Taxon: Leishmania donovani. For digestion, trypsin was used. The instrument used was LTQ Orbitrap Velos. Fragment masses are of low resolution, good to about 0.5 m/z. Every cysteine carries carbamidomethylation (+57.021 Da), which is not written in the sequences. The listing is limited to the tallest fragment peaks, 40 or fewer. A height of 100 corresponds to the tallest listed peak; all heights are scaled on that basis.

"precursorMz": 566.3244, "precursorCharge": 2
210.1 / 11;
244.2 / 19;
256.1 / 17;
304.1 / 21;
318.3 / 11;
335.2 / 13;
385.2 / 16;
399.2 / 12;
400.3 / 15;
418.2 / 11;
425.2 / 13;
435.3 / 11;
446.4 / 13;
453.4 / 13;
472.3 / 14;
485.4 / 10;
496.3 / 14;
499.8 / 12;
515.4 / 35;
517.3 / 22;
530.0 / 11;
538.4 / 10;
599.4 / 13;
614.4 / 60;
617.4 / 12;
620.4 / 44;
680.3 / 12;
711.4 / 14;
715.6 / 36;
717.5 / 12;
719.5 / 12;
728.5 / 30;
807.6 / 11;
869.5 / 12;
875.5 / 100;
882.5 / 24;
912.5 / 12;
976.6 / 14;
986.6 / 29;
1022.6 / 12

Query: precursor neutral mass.
1130.634 Da, from (m/z − 1.00728) × 2.

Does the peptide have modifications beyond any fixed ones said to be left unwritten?
No reportable modification.

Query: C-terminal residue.
R, that is, arginine.

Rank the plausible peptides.
TSDLTVINLR - 0.99

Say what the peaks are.
y5 = 614.4; y6 = 715.6; y4 = 515.4; b3 = 304.1; y3-NH3 = 385.2; y8 2+ = 472.3; b6-H2O = 599.4; b4-H2O = 399.2; b6 = 617.4

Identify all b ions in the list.
b3 and b6.

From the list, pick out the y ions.
y4, y5, y6 and y8.

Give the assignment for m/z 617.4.
The ion at m/z 617.4 is b6, corresponding to the first 6 residues (TSDLTV), charge 1+.